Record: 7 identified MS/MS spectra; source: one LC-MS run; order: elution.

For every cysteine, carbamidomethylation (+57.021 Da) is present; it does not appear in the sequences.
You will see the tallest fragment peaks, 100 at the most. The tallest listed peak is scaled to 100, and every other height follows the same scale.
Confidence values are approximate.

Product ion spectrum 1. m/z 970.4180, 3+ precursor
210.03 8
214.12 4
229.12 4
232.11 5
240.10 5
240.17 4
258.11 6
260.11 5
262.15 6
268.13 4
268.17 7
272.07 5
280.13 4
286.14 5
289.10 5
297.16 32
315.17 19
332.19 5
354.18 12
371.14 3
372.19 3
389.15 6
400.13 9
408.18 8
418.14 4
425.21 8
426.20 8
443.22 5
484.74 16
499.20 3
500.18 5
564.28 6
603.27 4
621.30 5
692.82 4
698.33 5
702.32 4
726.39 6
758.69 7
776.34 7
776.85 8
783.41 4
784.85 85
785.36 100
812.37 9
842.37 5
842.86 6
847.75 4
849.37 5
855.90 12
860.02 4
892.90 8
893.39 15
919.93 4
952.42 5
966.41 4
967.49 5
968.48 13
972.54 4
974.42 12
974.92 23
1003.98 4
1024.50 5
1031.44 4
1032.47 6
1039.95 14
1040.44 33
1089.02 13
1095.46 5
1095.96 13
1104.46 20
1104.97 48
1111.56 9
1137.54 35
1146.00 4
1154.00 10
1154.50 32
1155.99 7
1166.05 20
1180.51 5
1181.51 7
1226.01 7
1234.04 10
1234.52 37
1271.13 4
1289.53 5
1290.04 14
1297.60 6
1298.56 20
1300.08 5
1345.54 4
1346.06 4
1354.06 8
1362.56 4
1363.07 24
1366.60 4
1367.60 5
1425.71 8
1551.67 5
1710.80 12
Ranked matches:
#1 GKEQCVEMYTDGQWNDRNCLYSR - 99%
PTMs: only the fixed ones | Elemental formula: C120H181N37O42S3 | Mass error: -0.2 ppm | Bonds covered: 15 of 22 | Residues the ladder does not order: G1-K2, G12-D16, C19-L20, S22-R23
What each peak is: 785.36 -> y12++ iso1; 784.85 -> y12++; 1104.97 -> y17++ iso1; 1040.44 -> b17-H2O++; 297.16 -> b3-H2O; 974.92 -> y15++ iso1; 1104.46 -> y17++; 315.17 -> b3; 484.74 -> y7++; 893.39 -> y14++ iso1; 1290.04 -> y20-NH3++ iso1; 1039.95 -> y16++; 968.48 -> y7; 1095.96 -> y17-NH3++; 974.42 -> y15++; 1154.00 -> y18++; 812.37 -> y6; 400.13 -> int. EQC-H2O; 892.90 -> y14++; 1354.06 -> y21-NH3++; 776.85 -> y12-NH3++ iso1; 425.21 -> y3; 426.20 -> b4-NH3; 776.34 -> y12-NH3++; 1181.51 -> y9-NH3 iso1; 262.15 -> y2; 842.86 -> y13++ iso1; 389.15 -> int. CVE; 1289.53 -> y20-NH3++; 698.33 -> y5; 842.37 -> y13++; 1180.51 -> y9-NH3; 1367.60 -> y10-NH3 iso1; 1551.67 -> y12-NH3; 443.22 -> b4; 1095.46 -> y17-H2O++; 418.14 -> int. EQC; 1031.44 -> y16-NH3++; 1362.56 -> y21++; 1366.60 -> y10-NH3; 702.32 -> b6; 371.14 -> int. CVE-H2O

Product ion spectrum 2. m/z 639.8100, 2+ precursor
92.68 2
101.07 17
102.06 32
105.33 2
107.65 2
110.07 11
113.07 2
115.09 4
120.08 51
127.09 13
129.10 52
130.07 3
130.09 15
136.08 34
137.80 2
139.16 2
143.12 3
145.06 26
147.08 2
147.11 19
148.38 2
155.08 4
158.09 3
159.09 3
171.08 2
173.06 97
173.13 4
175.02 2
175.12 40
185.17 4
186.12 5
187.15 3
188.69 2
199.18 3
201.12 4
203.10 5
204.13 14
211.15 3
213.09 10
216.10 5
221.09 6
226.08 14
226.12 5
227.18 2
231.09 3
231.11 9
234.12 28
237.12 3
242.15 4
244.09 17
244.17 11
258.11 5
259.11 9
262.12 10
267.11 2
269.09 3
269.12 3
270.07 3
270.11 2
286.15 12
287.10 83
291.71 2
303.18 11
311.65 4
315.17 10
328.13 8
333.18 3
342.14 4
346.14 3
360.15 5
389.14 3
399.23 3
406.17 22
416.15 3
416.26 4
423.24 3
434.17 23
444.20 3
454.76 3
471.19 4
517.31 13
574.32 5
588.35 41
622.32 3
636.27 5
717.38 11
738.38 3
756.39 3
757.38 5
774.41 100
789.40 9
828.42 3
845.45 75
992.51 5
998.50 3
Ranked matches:
#1 [Carbamyl]-ENFAGEATLQR - 99%
PTMs: carbamylation on the N-terminus | Elemental formula: C53H83N17O20 | Mass error: +4.2 ppm | Bonds covered: 10 of 10 | Protein match: Apolipoprotein B-100 (APOB, P04114) | Position in protein: 3548-3558 | Residues the ladder does not order: none
What each peak is: 774.41 -> y7; 173.06 -> b1; 287.10 -> b2; 845.45 -> y8; 120.08 -> imm. F; 588.35 -> y5; 175.12 -> y1; 102.06 -> imm. E; 234.12 -> int. NF-CO; 145.06 -> a1; 434.17 -> b3; 406.17 -> a3; 101.07 -> imm. Q; 517.31 -> y4; 286.15 -> y2-NH3; 303.18 -> y2; 717.38 -> y6; 262.12 -> int. NF; 259.11 -> a2; 258.11 -> int. AGE; 992.51 -> y9; 757.38 -> y7-NH3; 242.15 -> int. LQ; 416.26 -> y3; 269.09 -> b2-H2O; 828.42 -> y8-NH3; 158.09 -> y1-NH3; 399.23 -> y3-NH3; 270.07 -> b2-NH3; 756.39 -> y7-H2O; 416.15 -> b3-H2O

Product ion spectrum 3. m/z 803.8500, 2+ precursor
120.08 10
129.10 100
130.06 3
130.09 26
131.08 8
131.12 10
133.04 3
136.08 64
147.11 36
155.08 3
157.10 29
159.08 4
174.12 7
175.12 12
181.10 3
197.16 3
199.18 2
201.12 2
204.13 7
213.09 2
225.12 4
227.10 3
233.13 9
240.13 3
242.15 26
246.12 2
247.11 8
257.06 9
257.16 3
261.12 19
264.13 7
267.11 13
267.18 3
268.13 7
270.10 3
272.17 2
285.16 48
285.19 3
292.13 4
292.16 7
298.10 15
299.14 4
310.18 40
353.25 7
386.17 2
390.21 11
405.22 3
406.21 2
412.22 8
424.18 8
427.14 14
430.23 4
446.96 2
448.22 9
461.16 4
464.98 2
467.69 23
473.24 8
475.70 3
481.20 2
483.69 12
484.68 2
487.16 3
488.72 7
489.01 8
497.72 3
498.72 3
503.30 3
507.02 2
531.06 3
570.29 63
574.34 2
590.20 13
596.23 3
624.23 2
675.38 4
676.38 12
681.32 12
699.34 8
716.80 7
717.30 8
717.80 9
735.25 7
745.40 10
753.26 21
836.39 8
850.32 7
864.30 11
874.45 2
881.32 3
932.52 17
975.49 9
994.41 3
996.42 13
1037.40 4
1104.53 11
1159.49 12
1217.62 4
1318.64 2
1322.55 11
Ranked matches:
#1 [Carbamyl]-IQYYCHEPYYK - 99%
PTMs: carbamylation on the N-terminus | Elemental formula: C75H99N17O21S | Mass error: -4.2 ppm | Bonds covered: 10 of 10 | Protein match: Complement C1r subcomponent (C1R, P00736) | Position in protein: 402-412 | Residues the ladder does not order: none
What each peak is: 129.10 -> a1; 136.08 -> imm. Y; 570.29 -> y4; 285.16 -> b2; 310.18 -> y2; 147.11 -> y1; 157.10 -> b1; 130.09 -> y1-NH3; 261.12 -> int. PY; 298.10 -> int. CH; 427.14 -> int. CHE; 267.11 -> int. HE; 996.42 -> y7; 590.20 -> int. YCHE; 681.32 -> y5-H2O; 1159.49 -> y8; 1322.55 -> y9; 448.22 -> b3; 717.80 -> y10-NH3++ iso1; 233.13 -> int. PY-CO; 473.24 -> y3; 836.39 -> y6; 699.34 -> y5; 717.30 -> y10-NH3++; 424.18 -> int. PYY; 268.13 -> b2-NH3; 264.13 -> int. QY-CO; 292.16 -> y2-H2O; 716.80 -> y10-H2O++; 461.16 -> int. YCH; 292.13 -> int. QY; 133.04 -> imm. C(cam); 487.16 -> int. YYC; 270.10 -> int. CH-CO; 257.16 -> a2; 498.72 -> y7++; 227.10 -> int. EP

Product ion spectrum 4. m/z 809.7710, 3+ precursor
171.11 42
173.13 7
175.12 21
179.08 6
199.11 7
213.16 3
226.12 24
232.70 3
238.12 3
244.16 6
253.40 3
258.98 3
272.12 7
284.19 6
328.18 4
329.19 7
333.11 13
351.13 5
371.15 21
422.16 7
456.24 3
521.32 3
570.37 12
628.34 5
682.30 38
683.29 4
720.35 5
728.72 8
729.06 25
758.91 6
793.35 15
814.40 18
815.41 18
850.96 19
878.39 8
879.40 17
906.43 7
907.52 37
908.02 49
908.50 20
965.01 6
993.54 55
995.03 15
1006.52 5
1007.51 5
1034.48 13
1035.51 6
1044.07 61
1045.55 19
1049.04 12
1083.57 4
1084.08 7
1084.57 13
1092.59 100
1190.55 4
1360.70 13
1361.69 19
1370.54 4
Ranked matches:
#1 [Carbamyl]-TVPTGDLALRPGTVSGYEIKGPR - 99%
PTMs: carbamylation on the N-terminus | Elemental formula: C106H175N31O34 | Mass error: -0.2 ppm | Bonds covered: 12 of 22 | Protein match: Periaxin (PRX, Q9BXM0) | Position in protein: 99-121 | Residues the ladder does not order: T1-V2, A8-L9, P11-V14, S15-E18, I19-K20, G21-P22
What each peak is: 1092.59 -> y21++; 1044.07 -> y20++; 993.54 -> y19++; 171.11 -> int. PT-CO; 907.52 -> y17++; 226.12 -> b2-H2O; 175.12 -> y1; 371.15 -> int. PTGD; 850.96 -> y16++; 1361.69 -> y13 iso1; 1360.70 -> y13; 570.37 -> y5; 728.72 -> y21+++; 199.11 -> int. PT; 329.19 -> y3; 1084.08 -> y21-NH3++; 965.01 -> y18++; 758.91 -> y14++; 1006.52 -> y9; 1083.57 -> y21-H2O++

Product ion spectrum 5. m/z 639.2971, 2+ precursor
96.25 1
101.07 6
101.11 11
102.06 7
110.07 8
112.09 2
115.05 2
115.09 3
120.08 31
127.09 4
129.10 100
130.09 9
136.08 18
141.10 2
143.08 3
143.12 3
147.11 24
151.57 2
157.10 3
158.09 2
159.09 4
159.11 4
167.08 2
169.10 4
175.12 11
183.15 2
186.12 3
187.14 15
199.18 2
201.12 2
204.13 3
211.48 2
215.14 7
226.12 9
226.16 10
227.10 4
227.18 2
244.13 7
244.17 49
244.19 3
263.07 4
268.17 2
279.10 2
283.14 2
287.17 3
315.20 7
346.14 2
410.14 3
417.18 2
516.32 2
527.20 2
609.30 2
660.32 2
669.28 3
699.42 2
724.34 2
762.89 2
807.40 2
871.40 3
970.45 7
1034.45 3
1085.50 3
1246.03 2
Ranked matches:
#1 KDYFDM[Oxidation]FAPK - 99%
PTMs: oxidation on M6 | Elemental formula: C60H84N12O17S | Mass error: -0.1 ppm | Bonds covered: 7 of 9 | Protein match: Paxillin (PXN, P49023) | Position in protein: 466-475 | Residues the ladder does not order: K1-D2, M6-F7
What each peak is: 129.10 -> y1-H2O; 244.17 -> y2; 120.08 -> imm. F; 147.11 -> y1; 136.08 -> imm. Y; 101.11 -> a1; 226.16 -> y2-H2O; 226.12 -> b2-H2O; 130.09 -> y1-NH3; 244.13 -> b2; 315.20 -> y3; 227.10 -> b2-NH3; 169.10 -> int. AP; 263.07 -> int. DM[Oxidation]; 1034.45 -> b8; 1085.50 -> y9-CH4SO; 669.28 -> b5; 410.14 -> int. FDM[Oxidation]; 871.40 -> y7; 141.10 -> int. AP-CO; 807.40 -> y7-CH4SO; 724.34 -> y6; 609.30 -> y5; 279.10 -> int. DY

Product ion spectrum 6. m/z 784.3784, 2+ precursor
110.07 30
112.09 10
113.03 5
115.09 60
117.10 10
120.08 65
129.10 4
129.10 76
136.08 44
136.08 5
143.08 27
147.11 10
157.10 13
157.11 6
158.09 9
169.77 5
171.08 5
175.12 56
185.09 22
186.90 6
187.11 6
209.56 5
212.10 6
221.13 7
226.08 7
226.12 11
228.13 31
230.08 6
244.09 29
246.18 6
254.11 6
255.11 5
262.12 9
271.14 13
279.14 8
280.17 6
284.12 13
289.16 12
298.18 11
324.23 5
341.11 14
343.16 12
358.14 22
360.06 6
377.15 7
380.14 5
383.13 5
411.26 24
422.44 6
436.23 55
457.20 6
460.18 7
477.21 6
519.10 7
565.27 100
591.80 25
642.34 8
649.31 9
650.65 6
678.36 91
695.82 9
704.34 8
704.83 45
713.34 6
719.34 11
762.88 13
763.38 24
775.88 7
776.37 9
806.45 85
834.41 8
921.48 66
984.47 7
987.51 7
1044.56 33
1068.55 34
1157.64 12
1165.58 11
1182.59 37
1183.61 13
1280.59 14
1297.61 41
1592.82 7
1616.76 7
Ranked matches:
#1 [Carbamyl]-VQDNFDKIEFNR - 99%
PTMs: carbamylation on the N-terminus | Elemental formula: C68H102N20O23 | Mass error: -0.3 ppm | Bonds covered: 11 of 11 | Protein match: Switch-associated protein 70 (SWAP70, Q9UH65) | Position in protein: 81-92 | Residues the ladder does not order: none
What each peak is: 565.27 -> y4; 678.36 -> y5; 806.45 -> y6; 921.48 -> y7; 120.08 -> imm. F; 115.09 -> a1; 175.12 -> y1; 436.23 -> y3; 704.83 -> y11-NH3++; 1297.61 -> y10; 1182.59 -> y9; 1068.55 -> y8; 244.09 -> int. QD; 143.08 -> b1; 591.80 -> y9++; 358.14 -> int. QDN; 1280.59 -> y10-NH3; 271.14 -> b2; 289.16 -> y2; 112.09 -> imm. R-NH3; 649.31 -> y10++; 262.12 -> int. NF; 158.09 -> y1-NH3; 377.15 -> int. DNF; 713.34 -> y11++; 157.11 -> y1-H2O; 254.11 -> b2-NH3; 230.08 -> int. DN

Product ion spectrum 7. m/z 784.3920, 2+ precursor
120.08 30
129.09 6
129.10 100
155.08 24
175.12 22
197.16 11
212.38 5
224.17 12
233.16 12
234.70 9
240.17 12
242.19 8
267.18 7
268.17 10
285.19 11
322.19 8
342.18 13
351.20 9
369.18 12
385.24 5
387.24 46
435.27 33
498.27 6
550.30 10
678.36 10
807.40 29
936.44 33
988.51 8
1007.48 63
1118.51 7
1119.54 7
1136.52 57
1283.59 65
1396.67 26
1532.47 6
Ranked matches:
#1 [Carbamyl]-KLFEAEEQDLFR - 99%
PTMs: carbamylation on the N-terminus | Elemental formula: C70H106N18O23 | Mass error: +1.0 ppm | Bonds covered: 11 of 11 | Protein match: EH domain-containing protein 3 (EHD3, Q9NZN3) | Position in protein: 269-280 | Residues the ladder does not order: none
What each peak is: 1283.59 -> y10; 1007.48 -> y8; 1136.52 -> y9; 936.44 -> y7; 435.27 -> y3; 120.08 -> imm. F; 807.40 -> y6; 1396.67 -> y11; 175.12 -> y1; 285.19 -> b2; 550.30 -> y4; 678.36 -> y5; 268.17 -> b2-NH3; 322.19 -> y2; 1118.51 -> y9-H2O; 267.18 -> b2-H2O

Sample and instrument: The sample analysed here came from Homo sapiens. Experimental condition: material: lung tissue; clinical group: adjacent non-tumor lung; method: label-free LC-MS/MS, Q Exactive, basic reversed-phase fractionation; fraction: bRPLC fraction 01. The proteins were cleaved with trypsin. How were the ions fragmented? By HCD.